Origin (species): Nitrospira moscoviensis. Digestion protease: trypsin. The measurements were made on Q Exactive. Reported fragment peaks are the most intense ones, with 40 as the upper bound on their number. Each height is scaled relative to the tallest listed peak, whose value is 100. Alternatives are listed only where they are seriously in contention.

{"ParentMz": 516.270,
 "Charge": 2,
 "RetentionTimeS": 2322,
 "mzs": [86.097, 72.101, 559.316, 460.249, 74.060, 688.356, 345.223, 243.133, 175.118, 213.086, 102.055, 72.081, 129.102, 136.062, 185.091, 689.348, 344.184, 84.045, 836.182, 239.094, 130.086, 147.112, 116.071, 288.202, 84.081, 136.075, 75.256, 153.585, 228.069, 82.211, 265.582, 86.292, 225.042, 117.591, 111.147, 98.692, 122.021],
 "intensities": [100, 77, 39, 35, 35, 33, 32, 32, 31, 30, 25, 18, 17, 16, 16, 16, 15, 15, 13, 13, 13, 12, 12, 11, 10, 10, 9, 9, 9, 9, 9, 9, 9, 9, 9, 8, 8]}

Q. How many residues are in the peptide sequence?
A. 9 residues long.

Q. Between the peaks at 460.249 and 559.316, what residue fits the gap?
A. Gap: 99.067 | Match: valine (V) | Residue mass: 99.068

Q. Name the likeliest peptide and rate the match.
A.
  ETLEVN[Deamidated]GLR (very high)

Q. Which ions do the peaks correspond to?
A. 72.081 V immonium, 74.060 T immonium, 84.045 E-H2O immonium, 86.097 L/I immonium, 102.055 a1, 175.118 y1, 213.086 b2-H2O, 243.133 int(LE), 288.202 y2, 344.184 b3, 345.223 y3, 460.249 y4, 559.316 y5, 688.356 y6

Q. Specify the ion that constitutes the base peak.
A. The peak at m/z 86.097 is L/I immonium: the immonium ion of leucine or isoleucine.

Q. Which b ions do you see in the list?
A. b3.